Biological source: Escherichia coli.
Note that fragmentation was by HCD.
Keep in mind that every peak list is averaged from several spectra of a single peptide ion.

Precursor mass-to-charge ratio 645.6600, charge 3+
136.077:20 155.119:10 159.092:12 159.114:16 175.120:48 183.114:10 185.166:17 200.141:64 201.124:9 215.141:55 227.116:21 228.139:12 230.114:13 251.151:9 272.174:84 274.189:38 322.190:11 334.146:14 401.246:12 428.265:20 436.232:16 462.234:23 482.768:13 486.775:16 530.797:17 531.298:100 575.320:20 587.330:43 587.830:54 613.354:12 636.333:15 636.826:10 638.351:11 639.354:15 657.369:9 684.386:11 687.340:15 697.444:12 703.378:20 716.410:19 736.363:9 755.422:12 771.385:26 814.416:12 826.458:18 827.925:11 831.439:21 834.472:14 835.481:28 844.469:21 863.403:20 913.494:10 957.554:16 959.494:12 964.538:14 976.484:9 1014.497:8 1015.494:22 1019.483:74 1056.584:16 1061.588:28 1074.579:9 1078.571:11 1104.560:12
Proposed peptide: WNRFMQLQQQISAER (prob. 99%)
Molecular formula: C84H131N27O24S
Calculated monoisotopic mass: 1933.9581 Da
Residues whose order the peaks leave open: W1-Q6, S12-E14
Peak annotations: {"y1": 175.120, "y4": 462.234, "y5": 575.320, "y6": 703.378, "y7": 831.439, "y8": 959.494, "b6": 863.403, "b7": 976.484, "b8": 1104.560, "y7-NH3": 814.416, "imm. W": 159.092}